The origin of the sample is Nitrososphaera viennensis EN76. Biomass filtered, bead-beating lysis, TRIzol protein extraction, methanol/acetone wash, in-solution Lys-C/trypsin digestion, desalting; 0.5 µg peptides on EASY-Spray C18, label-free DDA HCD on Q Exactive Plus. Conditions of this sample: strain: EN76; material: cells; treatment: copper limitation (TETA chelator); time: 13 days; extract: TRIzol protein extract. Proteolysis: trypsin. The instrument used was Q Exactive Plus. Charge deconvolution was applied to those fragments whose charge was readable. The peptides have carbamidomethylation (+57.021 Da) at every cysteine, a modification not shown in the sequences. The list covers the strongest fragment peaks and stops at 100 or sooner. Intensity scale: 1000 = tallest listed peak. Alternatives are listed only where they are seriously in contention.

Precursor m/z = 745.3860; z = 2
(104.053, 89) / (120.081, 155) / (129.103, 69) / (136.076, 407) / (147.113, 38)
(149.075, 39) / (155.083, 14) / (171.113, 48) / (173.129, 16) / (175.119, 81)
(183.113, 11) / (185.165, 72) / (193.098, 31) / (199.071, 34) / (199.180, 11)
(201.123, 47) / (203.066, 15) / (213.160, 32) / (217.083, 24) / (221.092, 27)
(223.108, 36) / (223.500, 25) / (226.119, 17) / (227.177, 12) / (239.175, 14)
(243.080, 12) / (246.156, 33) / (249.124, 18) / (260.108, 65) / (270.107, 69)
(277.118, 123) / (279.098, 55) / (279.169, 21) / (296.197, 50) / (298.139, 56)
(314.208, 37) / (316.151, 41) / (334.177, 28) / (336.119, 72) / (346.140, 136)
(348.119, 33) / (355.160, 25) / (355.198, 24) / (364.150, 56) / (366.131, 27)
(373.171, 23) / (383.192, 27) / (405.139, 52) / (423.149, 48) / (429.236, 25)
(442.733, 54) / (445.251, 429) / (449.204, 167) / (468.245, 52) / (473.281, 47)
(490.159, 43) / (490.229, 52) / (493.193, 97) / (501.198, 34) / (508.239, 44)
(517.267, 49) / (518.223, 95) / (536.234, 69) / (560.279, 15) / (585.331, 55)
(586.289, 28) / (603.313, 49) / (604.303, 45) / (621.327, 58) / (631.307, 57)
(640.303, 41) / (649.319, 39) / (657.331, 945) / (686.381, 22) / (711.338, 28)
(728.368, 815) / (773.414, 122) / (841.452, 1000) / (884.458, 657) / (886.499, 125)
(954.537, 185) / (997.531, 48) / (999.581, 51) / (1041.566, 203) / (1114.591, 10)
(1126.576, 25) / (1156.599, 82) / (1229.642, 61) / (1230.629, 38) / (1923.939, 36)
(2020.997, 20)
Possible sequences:
  LGYDSILAPDGNVR | 0.99
Mods: none | Error: +0.1 ppm | Intensity explained: 64% | Backbone bonds with an ion: 10 of 13 | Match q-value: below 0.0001 | Protein: Mannosyl-3-phosphoglycerate synthase (mngA, A0A060HDM7) | Protein's organism: Nitrososphaera viennensis | Observed mass: 1488.757 Da
Annotation: Imm-Y at 136.076 | b2 at 171.113 | int. SI-CO at 173.129 | y1 at 175.119 | int. SI-H2O at 183.113 | int. GY-CO at 193.098 | int. IL-CO at 199.180 | int. SI at 201.123 | int. DS at 203.066 | int. GY at 221.092 | int. IL at 227.177 | int. PDG at 270.107 | int. YD at 279.098 | int. SIL-H2O at 296.197 | int. DSI-H2O at 298.139 | int. SIL at 314.208 | int. DSI at 316.151 | b3 at 334.177 | int. GYD at 336.119 | int. YDS-H2O at 348.119 | int. YDS at 366.131 | int. GYDS at 423.149 | int. DSIL at 429.236 | y4 at 445.251 | b4 at 449.204 | a5 at 508.239 | b5-H2O at 518.223 | b5 at 536.234 | y5 at 560.279 | a6 at 621.327 | b6-H2O at 631.307 | y6-NH3 at 640.303 | b6 at 649.319 | y6 at 657.331 | y7-NH3 at 711.338 | y7 at 728.368 | y8 at 841.452 | y9 at 954.537 | y10 at 1041.566 | y11 at 1156.599